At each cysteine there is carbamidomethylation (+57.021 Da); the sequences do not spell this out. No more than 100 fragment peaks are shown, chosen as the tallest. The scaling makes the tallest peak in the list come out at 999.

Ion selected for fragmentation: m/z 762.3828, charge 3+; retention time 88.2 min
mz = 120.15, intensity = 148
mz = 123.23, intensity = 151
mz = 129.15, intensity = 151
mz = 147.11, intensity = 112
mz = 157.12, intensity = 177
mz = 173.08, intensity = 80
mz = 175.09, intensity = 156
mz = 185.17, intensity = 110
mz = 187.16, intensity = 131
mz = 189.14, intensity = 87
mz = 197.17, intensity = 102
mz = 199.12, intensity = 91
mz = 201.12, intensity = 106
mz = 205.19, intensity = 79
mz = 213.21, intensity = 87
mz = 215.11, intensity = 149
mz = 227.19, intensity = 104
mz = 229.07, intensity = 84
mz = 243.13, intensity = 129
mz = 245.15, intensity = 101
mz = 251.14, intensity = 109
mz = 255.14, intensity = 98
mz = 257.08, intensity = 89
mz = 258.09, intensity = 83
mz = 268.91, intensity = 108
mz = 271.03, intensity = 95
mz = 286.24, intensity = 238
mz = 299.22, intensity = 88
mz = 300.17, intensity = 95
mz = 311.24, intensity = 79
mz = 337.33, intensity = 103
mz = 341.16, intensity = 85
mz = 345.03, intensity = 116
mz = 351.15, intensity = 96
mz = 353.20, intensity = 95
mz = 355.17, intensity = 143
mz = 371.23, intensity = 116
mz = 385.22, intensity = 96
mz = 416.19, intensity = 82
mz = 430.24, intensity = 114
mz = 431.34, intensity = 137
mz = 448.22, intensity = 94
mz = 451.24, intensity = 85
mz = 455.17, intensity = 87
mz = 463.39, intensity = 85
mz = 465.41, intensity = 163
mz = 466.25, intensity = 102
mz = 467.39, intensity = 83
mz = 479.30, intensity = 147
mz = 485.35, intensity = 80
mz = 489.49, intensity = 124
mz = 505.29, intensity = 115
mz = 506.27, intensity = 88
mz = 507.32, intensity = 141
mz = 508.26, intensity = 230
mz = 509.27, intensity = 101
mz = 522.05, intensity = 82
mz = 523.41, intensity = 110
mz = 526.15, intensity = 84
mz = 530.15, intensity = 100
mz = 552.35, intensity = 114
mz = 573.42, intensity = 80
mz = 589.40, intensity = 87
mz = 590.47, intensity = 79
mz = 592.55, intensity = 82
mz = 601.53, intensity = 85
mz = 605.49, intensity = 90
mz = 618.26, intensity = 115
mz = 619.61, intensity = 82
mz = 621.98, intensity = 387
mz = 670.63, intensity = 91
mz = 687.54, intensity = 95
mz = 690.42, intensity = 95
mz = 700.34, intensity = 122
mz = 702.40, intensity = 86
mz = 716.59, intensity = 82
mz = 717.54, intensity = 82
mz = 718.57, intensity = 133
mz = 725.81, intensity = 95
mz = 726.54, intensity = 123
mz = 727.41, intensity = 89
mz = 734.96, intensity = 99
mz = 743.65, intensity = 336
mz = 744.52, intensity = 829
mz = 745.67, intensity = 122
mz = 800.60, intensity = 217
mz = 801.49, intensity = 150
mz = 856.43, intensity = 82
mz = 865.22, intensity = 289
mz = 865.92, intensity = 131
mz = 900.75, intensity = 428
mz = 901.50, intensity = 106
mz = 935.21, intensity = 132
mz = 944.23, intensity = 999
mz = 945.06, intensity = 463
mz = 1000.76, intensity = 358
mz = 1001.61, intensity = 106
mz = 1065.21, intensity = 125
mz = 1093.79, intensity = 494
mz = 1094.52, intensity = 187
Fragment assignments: 129.15 (a2), 157.12 (b2), 175.09 (y1), 286.24 (b3), 618.26 (y5), 621.98 (y10^2), 743.65 (y12^2), 800.60 (y13^2), 865.22 (y14^2), 900.75 (y15^2), 944.23 (y16^2), 1000.76 (y17^2), 1065.21 (y18^2), 1093.79 (y19^2)
Potential peptides:
- VGELSAELEDLRNQLEQADR 0.99
Elemental formula: C94H157N29O37
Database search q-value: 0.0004

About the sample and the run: Taxonomy: Exaiptasia diaphana. Recorded for this sample: material: host tissue fraction (symbionts removed). The proteins were cleaved with trypsin. Acquisition details: instrument Orbitrap Fusion Lumos, fragmentation HCD. Fragments were measured at unit resolution, so match them within 0.5 m/z.